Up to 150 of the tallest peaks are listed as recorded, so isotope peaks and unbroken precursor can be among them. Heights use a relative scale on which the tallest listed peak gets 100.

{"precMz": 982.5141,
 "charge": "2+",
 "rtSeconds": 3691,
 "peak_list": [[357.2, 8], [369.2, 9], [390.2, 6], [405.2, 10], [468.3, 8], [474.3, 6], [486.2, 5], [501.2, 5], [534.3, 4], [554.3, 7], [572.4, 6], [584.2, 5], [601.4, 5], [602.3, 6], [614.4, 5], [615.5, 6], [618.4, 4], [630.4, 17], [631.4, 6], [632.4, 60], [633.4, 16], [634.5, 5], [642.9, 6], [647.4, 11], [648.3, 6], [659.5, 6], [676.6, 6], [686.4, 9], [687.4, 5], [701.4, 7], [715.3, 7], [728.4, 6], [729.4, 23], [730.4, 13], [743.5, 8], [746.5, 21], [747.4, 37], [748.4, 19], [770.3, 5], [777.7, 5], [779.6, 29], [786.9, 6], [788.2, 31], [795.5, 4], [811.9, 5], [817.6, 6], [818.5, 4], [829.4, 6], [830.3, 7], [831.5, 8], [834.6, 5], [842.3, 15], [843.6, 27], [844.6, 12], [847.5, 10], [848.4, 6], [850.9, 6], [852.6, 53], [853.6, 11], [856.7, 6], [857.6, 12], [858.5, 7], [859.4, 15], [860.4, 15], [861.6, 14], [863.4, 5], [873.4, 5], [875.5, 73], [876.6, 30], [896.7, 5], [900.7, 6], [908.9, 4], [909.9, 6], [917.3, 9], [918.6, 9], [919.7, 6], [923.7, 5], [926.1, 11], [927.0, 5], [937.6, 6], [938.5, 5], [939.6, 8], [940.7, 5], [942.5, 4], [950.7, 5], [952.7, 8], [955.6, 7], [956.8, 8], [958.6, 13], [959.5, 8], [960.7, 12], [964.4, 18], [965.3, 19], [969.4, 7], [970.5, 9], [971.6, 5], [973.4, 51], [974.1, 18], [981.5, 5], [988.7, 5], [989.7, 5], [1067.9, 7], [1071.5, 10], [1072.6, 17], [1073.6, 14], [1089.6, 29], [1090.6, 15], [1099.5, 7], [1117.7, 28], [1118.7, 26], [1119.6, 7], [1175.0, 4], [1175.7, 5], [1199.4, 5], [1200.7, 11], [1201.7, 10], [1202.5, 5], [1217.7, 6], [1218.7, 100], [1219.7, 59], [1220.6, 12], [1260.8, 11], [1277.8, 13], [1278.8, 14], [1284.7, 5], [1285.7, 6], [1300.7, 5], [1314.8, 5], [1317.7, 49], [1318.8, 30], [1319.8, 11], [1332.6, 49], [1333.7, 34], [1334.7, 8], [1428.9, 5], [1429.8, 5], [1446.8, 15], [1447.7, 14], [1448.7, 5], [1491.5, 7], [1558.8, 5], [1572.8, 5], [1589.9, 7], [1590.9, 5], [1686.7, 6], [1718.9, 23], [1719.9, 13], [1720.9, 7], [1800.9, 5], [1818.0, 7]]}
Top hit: LFEQEVTEIKDGTVEVK (prob. 99%)
Mods: none; Elemental formula: C87H142N20O31; Calculated monoisotopic mass: 1963.0150 Da; Explained intensity: 57%; Bonds covered: 14 of 16; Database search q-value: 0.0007; From protein: Transcription termination/antitermination protein NusA (nusA, A0A1M6CCX3); Residues: 210-226; Observed mass: 1963.014 Da; Order taken from the database: E8-I9, G12-T13
Fragment annotation: 357.2 y3-H2O, 390.2 b3, 474.3 y4, 501.2 b4-NH3, 614.4 y6-H2O, 630.4 b5-NH3, 631.4 b5-NH3 isotope, 632.4 y6, 633.4 y6 isotope, 647.4 b5, 648.3 b5 isotope, 728.4 b6-H2O, 729.4 b6-NH3 or y7-H2O, 746.5 b6, 747.4 y7, 748.4 y7 isotope, 788.2 y14^2+, 829.4 b7-H2O, 847.5 b7, 848.4 b7 isotope, 852.6 y15^2+, 875.5 y8, 876.6 y8 isotope, 926.1 y16^2+, 973.4 precursor-H2O^2+, 1071.5 b9-H2O, 1072.6 b9-NH3, 1089.6 b9, 1090.6 b9 isotope, 1099.5 y10-H2O, 1117.7 y10, 1200.7 y11-H2O or b10-NH3, 1217.7 b10, 1218.7 y11, 1219.7 y11 isotope, 1300.7 y12-NH3, 1317.7 y12, 1318.8 y12 isotope, 1332.6 b11, 1333.7 b11 isotope, 1429.8 y13-NH3, 1446.8 y13, 1447.7 y13 isotope, 1572.8 b14-NH3, 1589.9 b14, 1590.9 b14 isotope, 1718.9 b15, 1719.9 b15 isotope, 1800.9 b16-NH3, 1818.0 b16

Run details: Sample conditions: medium: YCFA medium. The digestion used trypsin. Spectra were acquired by CID fragmentation. Fragment masses are of low resolution, good to about 0.5 m/z.